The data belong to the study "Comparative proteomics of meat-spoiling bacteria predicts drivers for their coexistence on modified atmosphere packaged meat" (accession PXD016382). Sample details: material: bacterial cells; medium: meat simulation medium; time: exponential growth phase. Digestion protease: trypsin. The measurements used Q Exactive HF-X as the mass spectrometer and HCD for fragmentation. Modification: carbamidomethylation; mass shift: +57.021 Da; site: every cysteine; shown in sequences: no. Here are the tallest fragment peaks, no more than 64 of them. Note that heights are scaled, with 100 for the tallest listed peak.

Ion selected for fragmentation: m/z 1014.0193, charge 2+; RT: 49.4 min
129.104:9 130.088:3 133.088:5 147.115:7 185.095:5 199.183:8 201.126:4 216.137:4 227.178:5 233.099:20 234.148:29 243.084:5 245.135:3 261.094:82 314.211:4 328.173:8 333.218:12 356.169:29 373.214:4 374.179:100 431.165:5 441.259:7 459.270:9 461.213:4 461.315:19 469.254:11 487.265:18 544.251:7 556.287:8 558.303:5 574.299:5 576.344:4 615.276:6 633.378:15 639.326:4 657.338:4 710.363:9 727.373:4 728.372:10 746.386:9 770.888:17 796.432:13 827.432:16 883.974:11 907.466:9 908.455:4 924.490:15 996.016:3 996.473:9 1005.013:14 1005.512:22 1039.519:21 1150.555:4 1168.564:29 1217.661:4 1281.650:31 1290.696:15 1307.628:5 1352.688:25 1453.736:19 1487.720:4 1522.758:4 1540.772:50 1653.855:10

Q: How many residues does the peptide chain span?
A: Length: 18 residues.

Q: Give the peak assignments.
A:
m/z 129.104: y1-H2O
m/z 130.088: y1-NH3
m/z 147.115: y1
m/z 199.183: int. LI-CO
m/z 201.126: int. IS
m/z 216.137: y2-H2O
m/z 227.178: int. LI
m/z 233.099: a2
m/z 234.148: y2
m/z 243.084: b2-H2O
m/z 245.135: int. ML
m/z 261.094: b2
m/z 314.211: int. LIS
m/z 333.218: y3
m/z 356.169: b3-H2O
m/z 373.214: int. ISTA
m/z 374.179: b3
m/z 459.270: a4
m/z 461.315: y4
m/z 469.254: b4-H2O
m/z 487.265: b4
m/z 556.287: b5-H2O
m/z 574.299: b5
m/z 576.344: y5
m/z 657.338: b6-H2O
m/z 727.373: y13 2+
m/z 728.372: b7-H2O
m/z 746.386: b7
m/z 770.888: y14 2+
m/z 796.432: y7
m/z 827.432: y15 2+
m/z 883.974: y16 2+
m/z 907.466: y8-NH3
m/z 924.490: y8
m/z 1005.013: prec-H2O 2+
m/z 1005.512: prec-NH3 2+
m/z 1039.519: y9
m/z 1150.555: y10-H2O
m/z 1168.564: y10
m/z 1281.650: y11
m/z 1352.688: y12
m/z 1453.736: y13
m/z 1522.758: y14-H2O
m/z 1540.772: y14
m/z 1653.855: y15

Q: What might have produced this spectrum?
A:
1. EMLISTALEDQYGDKVSK (very high)

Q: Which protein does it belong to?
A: Foldase protein PrsA (prsA, A0A2R7ZZ56, Carnobacterium divergens), residues 54 to 71.

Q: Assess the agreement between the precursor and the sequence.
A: The m/z should be 1014.0037 in theory, so the error is +15.4 ppm.

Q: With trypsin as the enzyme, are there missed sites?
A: Yes, 1: after K15.